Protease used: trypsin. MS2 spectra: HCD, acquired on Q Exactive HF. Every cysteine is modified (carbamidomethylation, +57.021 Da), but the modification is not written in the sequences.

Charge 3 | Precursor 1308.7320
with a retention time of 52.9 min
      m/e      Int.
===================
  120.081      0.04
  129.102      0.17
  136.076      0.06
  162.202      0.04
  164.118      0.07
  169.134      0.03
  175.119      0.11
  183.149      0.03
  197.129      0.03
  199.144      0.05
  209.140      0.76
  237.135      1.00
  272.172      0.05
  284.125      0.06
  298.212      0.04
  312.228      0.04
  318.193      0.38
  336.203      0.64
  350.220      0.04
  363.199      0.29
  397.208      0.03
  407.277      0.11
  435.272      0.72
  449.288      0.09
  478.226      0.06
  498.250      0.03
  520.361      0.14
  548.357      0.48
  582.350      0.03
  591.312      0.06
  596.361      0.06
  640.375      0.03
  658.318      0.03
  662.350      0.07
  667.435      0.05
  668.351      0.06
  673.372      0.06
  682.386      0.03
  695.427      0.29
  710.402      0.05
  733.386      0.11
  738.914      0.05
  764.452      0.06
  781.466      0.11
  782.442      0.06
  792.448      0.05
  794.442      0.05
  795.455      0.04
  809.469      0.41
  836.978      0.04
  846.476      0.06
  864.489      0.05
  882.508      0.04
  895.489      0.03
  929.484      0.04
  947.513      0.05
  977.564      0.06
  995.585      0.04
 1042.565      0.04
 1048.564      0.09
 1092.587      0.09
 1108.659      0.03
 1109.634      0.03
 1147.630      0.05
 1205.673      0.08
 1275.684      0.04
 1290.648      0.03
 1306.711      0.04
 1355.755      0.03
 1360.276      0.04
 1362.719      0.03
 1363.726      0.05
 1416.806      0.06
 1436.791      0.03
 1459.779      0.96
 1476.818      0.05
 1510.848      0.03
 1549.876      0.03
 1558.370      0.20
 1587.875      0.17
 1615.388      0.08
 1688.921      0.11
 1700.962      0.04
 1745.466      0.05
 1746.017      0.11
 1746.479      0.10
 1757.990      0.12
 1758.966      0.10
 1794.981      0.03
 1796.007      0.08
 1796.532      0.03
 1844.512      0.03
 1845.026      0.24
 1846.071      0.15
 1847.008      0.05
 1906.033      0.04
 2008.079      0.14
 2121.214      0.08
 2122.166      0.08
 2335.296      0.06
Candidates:
  HIVVIFNPADITGLITLLYSGLKPSQVSTLAALDSTR [0.85]
  another sequence or form [0.15]
Chemical formula: C179H295N45O53
Mass error: -0.8 ppm
Matched intensity: 9%
Cleavages seen: 10 of 36
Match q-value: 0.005
Measured neutral mass: 3923.174 Da
Order not shown by the fragments: H1-V3, I5-S28, S35-T36
Peak identities:
- 363.199: y3
- 175.119: y1
- 733.386: y7
- 449.288: b4
- 662.350: y6
- 846.476: y8
- 478.226: y4
- 136.076: Imm-Y
- 591.312: y5
- 947.513: y9
- 120.081: Imm-F
- 350.220: b3